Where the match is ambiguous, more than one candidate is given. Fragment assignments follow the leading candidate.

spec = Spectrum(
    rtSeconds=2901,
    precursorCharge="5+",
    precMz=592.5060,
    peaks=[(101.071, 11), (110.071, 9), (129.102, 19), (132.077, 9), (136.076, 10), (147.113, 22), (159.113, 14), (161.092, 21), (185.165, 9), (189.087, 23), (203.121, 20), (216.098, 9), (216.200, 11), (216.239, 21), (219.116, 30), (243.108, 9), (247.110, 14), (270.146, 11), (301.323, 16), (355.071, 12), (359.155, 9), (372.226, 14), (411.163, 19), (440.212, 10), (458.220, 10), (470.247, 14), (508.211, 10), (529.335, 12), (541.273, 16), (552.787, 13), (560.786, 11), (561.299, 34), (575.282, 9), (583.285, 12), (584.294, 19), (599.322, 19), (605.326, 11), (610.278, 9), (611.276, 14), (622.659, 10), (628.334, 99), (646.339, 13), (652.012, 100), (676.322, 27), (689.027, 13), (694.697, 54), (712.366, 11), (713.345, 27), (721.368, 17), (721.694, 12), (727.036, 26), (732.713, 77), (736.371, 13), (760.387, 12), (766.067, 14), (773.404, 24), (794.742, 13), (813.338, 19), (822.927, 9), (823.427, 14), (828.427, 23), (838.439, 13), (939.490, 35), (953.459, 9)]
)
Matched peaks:
* 605.326 = y10++
* 599.322 = y15+++
* 628.334 = y16+++
* 652.012 = y17+++
* 694.697 = y18+++
* 732.713 = y19+++
* 794.742 = y21+++
* 828.427 = y22+++
* 189.087 = b2
* 359.155 = b4-H2O
* 458.220 = b5-H2O
* 161.092 = a2
* 101.071 = immonium Q
* 110.071 = immonium H
Peptide candidates:
* TSTSVTSVNQASTSRLEGLQSENHRLR (confidence 90%)
PTMs: none
Formula: C119H204N42O46
Theoretical neutral mass: 2957.4915 Da
Share of listed intensity explained: 38%
Backbone bonds with an ion: 9 of 26
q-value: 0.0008
Protein: Gamma-aminobutyric acid type B receptor subunit 2 (Gabbr2, Q80T41)
Location: 772-798
Precursor neutral mass: 2957.494 Da

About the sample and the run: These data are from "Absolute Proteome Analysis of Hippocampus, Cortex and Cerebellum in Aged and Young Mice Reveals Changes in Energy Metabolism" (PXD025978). organism=Mus musculus. Peptides were produced with trypsin as the protease. Fragmentation by HCD; spectra measured on Q Exactive HF.